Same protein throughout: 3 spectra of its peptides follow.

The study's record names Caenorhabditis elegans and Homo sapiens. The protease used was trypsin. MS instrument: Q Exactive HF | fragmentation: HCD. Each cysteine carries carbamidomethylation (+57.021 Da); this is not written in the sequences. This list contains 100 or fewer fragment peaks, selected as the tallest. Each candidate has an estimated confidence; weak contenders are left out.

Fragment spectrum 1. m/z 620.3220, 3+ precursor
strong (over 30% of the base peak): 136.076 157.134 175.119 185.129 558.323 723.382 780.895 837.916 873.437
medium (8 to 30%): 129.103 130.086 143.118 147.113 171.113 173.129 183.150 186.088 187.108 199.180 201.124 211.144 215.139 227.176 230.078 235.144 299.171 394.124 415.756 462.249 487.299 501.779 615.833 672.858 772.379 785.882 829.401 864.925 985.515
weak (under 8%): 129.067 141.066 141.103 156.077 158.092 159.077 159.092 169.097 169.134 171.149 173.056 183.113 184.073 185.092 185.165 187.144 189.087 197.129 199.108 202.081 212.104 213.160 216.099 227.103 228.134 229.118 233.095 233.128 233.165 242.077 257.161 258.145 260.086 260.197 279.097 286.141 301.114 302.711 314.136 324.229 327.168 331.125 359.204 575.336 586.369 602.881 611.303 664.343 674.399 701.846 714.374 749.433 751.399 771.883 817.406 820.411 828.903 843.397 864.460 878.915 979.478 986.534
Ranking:
1. LANDTNDIGDRVIGMVR	almost certain
Explained peaks: 143.12 int IG-CO | 157.13 a2 | 158.09 y1-NH3 | 171.11 int IG | 173.06 int GD | 175.12 y1 | 185.13 b2 | 185.17 int VI-CO | 186.09 int AN | 201.12 int DI-CO | 202.08 int ND-CO | 213.16 int VI | 216.10 int TN | 229.12 int DI | 230.08 int ND | 257.16 y2-NH3 | 286.14 int DIG | 299.17 b3 | 301.11 int AND | 331.13 int NDT | 415.76 y7++ | 462.25 y4 | 501.78 y9++ | 558.32 y10++ | 575.34 y5 | 615.83 y11++ | 664.34 y12-NH3++ | 672.86 y12++ | 674.40 y6 | 714.37 y13-H2O++ | 723.38 y13++ | 771.88 y14-H2O++ | 772.38 y14-NH3++ | 780.90 y14++ | 828.90 y15-H2O++ | 829.40 y15-NH3++ | 837.92 y15++ | 864.93 y16-NH3++ | 873.44 y16++

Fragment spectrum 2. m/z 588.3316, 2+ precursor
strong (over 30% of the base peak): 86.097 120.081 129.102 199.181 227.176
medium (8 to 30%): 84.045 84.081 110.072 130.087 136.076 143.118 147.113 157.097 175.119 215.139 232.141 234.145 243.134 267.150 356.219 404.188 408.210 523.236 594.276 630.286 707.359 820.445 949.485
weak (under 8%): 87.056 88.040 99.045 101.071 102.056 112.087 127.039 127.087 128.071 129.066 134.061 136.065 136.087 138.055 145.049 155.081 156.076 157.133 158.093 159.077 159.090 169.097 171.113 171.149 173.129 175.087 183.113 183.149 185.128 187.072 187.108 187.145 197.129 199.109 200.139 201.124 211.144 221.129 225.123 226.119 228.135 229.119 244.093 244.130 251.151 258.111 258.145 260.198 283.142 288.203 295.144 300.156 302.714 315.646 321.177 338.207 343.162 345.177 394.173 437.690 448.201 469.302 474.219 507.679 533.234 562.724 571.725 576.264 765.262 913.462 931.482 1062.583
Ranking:
1. LIEILADSSSK	almost certain
Explained peaks: 84.05 Imm-E-H2O | 84.08 Imm-K-NH3 | 86.10 Imm-L/I | 88.04 Imm-D | 102.06 Imm-E | 129.10 y1-H2O | 130.09 y1-NH3 | 147.11 y1 | 157.13 int LA-CO | 159.08 int AD-CO | 185.13 int LA | 187.07 int AD | 199.18 a2 | 215.14 int IE-CO | 225.12 int IE-H2O | 227.18 b2 | 234.15 y2 | 243.13 int IE | 300.16 int LAD | 321.18 y3 | 338.21 b3-H2O | 345.18 y7-H2O++ | 356.22 b3 | 408.21 y4 | 469.30 b4 | 523.24 y5 | 576.26 y6-H2O | 594.28 y6 | 707.36 y7 | 820.45 y8 | 931.48 y9-H2O | 949.49 y9

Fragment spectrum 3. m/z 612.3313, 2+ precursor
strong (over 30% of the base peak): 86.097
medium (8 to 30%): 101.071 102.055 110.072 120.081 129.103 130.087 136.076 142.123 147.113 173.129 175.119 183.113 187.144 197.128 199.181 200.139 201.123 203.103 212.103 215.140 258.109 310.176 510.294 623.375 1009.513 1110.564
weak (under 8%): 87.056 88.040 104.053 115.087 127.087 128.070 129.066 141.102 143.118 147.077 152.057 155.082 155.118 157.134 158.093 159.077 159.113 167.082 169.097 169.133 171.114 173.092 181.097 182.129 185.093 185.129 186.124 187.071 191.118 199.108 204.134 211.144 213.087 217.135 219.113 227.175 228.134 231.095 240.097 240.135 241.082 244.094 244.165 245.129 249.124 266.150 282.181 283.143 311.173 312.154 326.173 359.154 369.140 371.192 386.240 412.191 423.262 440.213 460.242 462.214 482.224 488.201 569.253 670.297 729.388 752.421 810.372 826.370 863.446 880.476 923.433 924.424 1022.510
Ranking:
1. ITEQEISIYK	almost certain
Explained peaks: 86.10 Imm-L/I | 101.07 Imm-Q | 102.06 Imm-E | 129.10 y1-H2O | 130.09 y1-NH3 | 136.08 Imm-Y | 147.11 y1 | 187.14 a2 | 197.13 b2-H2O | 215.14 b2 | 310.18 y2 | 326.17 b3-H2O | 359.15 int TEQ | 371.19 int QEI | 423.26 y3 | 488.20 int TEQE | 510.29 y4 | 623.38 y5 | 752.42 y6 | 863.45 y7-NH3 | 880.48 y7 | 1009.51 y8 | 1110.56 y9

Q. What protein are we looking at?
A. TOG domain-containing protein (gcn-1, B3CJ34, Caenorhabditis elegans).